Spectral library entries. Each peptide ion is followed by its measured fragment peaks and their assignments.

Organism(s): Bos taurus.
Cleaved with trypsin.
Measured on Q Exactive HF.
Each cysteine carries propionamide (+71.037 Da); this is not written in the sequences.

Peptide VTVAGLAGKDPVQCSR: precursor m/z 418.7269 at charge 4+
(120.081 433)
(128.107 147)
(129.066 154) internal-AG
(129.102 737)
(130.034 63)
(130.086 108)
(136.076 128)
(143.118 707) internal-VA-CO
(147.060 64)
(147.113 160)
(149.023 57)
(157.134 60)
(171.112 605) internal-VA
(173.129 616) a2
(175.119 404) y1
(183.113 147) b2-H2O
(184.483 47)
(186.123 375) internal-GK
(195.112 48)
(199.110 72)
(201.088 63)
(201.123 458) b2
(212.102 56)
(212.967 136)
(226.117 59)
(228.134 114) internal-VQ
(233.165 204)
(237.125 49)
(240.098 61)
(240.134 121)
(242.150 107) internal-AGL
(257.162 76) internal-AGK
(258.147 66)
(261.159 53)
(262.150 224) y2
(270.660 88)
(272.162 83) internal-TVA
(273.625 55) y4-H2O(2+)
(276.156 93)
(277.155 56)
(282.180 213) b3-H2O
(283.140 82)
(283.177 87)
(301.150 151) internal-GKD
(303.176 64)
(311.171 200)
(314.169 62)
(325.185 75) internal-PVQ
(329.182 99) internal-TVAG
(332.866 90)
(354.178 82) y9(3+)
(361.197 94)
(372.187 382) internal-AGKD
(380.692 108) y6(2+)
(382.244 102)
(383.235 62)
(398.209 55)
(404.224 225)
(410.239 271) b5-H2O
(411.236 64)
(423.223 166)
(424.256 121)
(425.809 51)
(428.248 119) b5
(432.237 120)
(436.198 599) y3
(438.609 57)
(456.759 168) b10(2+)
(469.243 64)
(498.798 82)
(517.309 117)
(523.324 92) b6-H2O
(530.765 239) y9(2+)
(536.306 171)
(542.291 69)
(546.246 107) y4-H2O
(547.232 290) y4-NH3
(564.255 999) y4
(566.275 380) y10(2+)
(566.785 192)
(568.303 69)
(579.300 208)
(613.333 161)
(647.339 164)
(648.358 78)
(651.329 95) y12(2+)
(663.330 68) y5
(665.348 623)
(686.854 74) y13(2+)
(687.355 111) y13(2+) M+1
(710.385 114)
(712.391 124)
(714.410 275)
(736.388 747) y14(2+)
(743.353 133) y6-NH3
(760.373 825) y6
(875.405 323) y7
(912.513 354) b10
Chance of being right: 99%

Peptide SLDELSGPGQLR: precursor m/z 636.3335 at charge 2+
(101.071 112) immonium Q
(102.055 103) immonium E
(110.072 69)
(111.292 36)
(113.070 56)
(120.081 106)
(122.657 37)
(129.066 42)
(129.102 114)
(130.086 58)
(136.076 72)
(140.666 36)
(143.118 62)
(147.113 85)
(158.093 46) y1-NH3
(171.114 70)
(173.128 629) a2
(175.119 170) y1
(183.113 72) b2-H2O
(199.180 51)
(201.123 346) b2
(212.453 41)
(243.134 52) internal-EL
(245.077 357) internal-DE
(272.172 41)
(275.661 39)
(286.140 74)
(288.203 80) y2
(294.182 40)
(303.568 59)
(309.155 44)
(316.150 330) b3
(339.165 41)
(357.185 43)
(358.162 169) internal-LDE
(417.196 75) a4
(427.181 113) b4-H2O
(445.192 218) b4
(482.275 52)
(492.515 50)
(512.270 70)
(512.765 45)
(513.258 66)
(522.254 51)
(570.337 304) y5
(581.250 45)
(617.006 37)
(627.273 43)
(627.360 566) y6
(628.354 122)
(693.291 63)
(714.389 999) y7
(764.257 41)
(769.802 48)
(827.475 330) y8
(956.512 103) y9
(1071.542 245) y10
(1102.505 50)
Chance of being right: 99%

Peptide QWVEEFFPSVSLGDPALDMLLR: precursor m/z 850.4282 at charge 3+
(175.119 128) y1
(185.092 84) internal-PS
(185.165 27)
(187.107 23) internal-SV
(187.143 26)
(201.123 74) internal-SL
(213.087 21) internal-DP
(213.159 35)
(217.135 22)
(228.135 29)
(229.118 54) internal-VE
(238.154 30)
(256.129 23)
(256.165 18)
(258.162 21) internal-WV-CO
(259.092 41) internal-EE
(263.140 21)
(266.150 71) internal-PSV-H2O
(282.180 19) internal-PAL
(284.124 28) internal-DPA
(284.160 35) internal-PSV
(286.154 23) internal-WV
(287.149 24) a2
(288.202 44) y2
(298.115 25) b2-NH3
(303.550 20)
(314.150 22) internal-FPS-H2O
(315.145 40) b2
(332.159 20) internal-FPS
(353.181 193)
(358.160 33) internal-VEE
(371.192 53) internal-PSVS
(373.171 51) internal-SLGD
(397.193 57)
(401.287 26) y3
(406.161 26) internal-EEF
(414.213 51) b3
(431.231 19) internal-FPSV
(464.767 160) y8(2+)
(500.247 24)
(525.244 35) b4-H2O
(526.227 42) b4-NH3
(532.326 140) y4
(541.292 22)
(544.241 27) internal-WVEE
(561.286 22)
(566.761 29)
(616.293 23)
(623.352 34)
(647.355 85) y5
(648.338 19)
(651.292 23)
(654.289 30) b5-H2O
(655.272 56) b5-NH3
(656.331 78)
(672.302 40) b5
(690.331 18)
(691.313 24)
(708.348 23)
(720.299 38)
(721.315 21)
(736.427 46)
(760.441 89) y6
(774.348 26)
(783.366 19)
(790.380 20)
(791.377 30)
(792.401 21)
(801.347 66)
(802.341 66) b6-NH3
(803.376 24)
(810.397 26)
(819.366 150) b6
(831.471 91) y7
(837.386 26)
(838.390 36)
(867.361 24)
(920.439 22)
(921.418 45)
(928.526 999) y8
(938.437 49) a7
(948.422 102) b7-H2O
(949.413 58) b7-NH3
(955.486 22)
(966.436 226) b7
(1009.468 22)
(1043.554 160) y9
(1045.529 20)
(1069.587 25)
(1100.576 565) y10
(1100.855 24)
(1132.517 47) b9-H2O
(1151.534 20)
(1166.656 83)
(1213.653 89) y11
(1300.694 189) y12
(1301.681 88)
(1318.613 30) b11-H2O
(1486.788 25) y14
(1583.813 23)
Chance of being right: 99%

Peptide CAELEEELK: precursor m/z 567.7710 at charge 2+
(84.045 154) immonium E-H2O
(84.081 252) immonium K-NH3
(86.097 752) immonium L/I
(101.071 227)
(102.055 173) immonium E
(104.017 999)
(104.053 140)
(110.072 292)
(120.081 145)
(128.082 91)
(129.102 443) y1-H2O
(130.032 146)
(130.086 191) y1-NH3
(133.060 112)
(136.076 256)
(141.066 222)
(143.118 145)
(147.058 278) a1
(147.113 404) y1
(175.119 166)
(185.165 155)
(197.128 94)
(201.123 338)
(201.144 112)
(216.099 98)
(218.097 432) a2
(229.118 290)
(246.091 269) b2
(260.199 223) y2
(269.744 100)
(303.554 128)
(375.132 275) b3
(388.889 100)
(535.284 293)
(539.291 252)
(647.331 230) y5
(760.404 195) y6
(889.442 219) y7
(905.452 126)
(1014.496 371)
Chance of being right: 99%